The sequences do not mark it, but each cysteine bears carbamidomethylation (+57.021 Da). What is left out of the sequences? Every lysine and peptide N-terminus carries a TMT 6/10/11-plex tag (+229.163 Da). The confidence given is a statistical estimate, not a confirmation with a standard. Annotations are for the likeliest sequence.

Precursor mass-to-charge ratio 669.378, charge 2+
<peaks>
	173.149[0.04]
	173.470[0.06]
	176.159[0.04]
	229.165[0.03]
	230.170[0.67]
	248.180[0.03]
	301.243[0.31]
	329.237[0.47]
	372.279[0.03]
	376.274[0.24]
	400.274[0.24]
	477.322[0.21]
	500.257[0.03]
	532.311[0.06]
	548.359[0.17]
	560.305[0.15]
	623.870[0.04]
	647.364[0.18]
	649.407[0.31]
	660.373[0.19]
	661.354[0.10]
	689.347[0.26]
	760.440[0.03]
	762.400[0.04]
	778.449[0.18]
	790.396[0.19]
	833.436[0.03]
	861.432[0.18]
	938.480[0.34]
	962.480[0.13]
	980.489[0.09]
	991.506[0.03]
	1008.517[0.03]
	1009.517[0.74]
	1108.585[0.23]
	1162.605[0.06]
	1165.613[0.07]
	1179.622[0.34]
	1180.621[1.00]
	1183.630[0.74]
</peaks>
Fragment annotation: 376.274 -> y1 +K; 477.322 -> y2 +T; 548.359 -> y3 +A; 649.407 -> y4 +T; 778.449 -> y5 +E; 938.480 -> y6 +C; 1009.517 -> y7 +A; 329.237 -> b1 +V; 400.274 -> b2 +A; 560.305 -> b3 +C; 689.347 -> b4 +E; 790.396 -> b5 +T; 861.432 -> b6 +A; 962.480 -> b7 +T; 760.440 -> y5-18; 991.506 -> y7-18; 301.243 -> a1; 372.279 -> a2; 532.311 -> a3; 661.354 -> a4; 762.400 -> a5; 833.436 -> a6; 660.373 -> precursor-18^2; 230.170 -> whole tag
Proposed peptide: VACETATK [firm]
PTMs: only the fixed ones
Elemental formula: C51[13C]8H102N12[15N]2O18S
Calculated mass: 1336.7426 Da
Cleavages seen: 7 of 7
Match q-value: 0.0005
Source protein: S-adenosylmethionine synthase (CTHT_0009260, G0S098)
Taxon: Chaetomium thermophilum
Neutral mass: 1336.741 Da
Order not shown by the fragments: none

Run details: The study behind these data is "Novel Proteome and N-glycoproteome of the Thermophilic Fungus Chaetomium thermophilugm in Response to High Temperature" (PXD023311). Source species: Thermochaetoides thermophila. Sample conditions: strain: CGMCC 3.17990; material: mycelium; medium: CCM medium; time: 3 days growth; temperature: 30, 50 and 55 °C mixed in one TMT set; fraction: 16. Peptides were produced with trypsin as the protease. Spectra from Q Exactive Plus, fragmentation method HCD.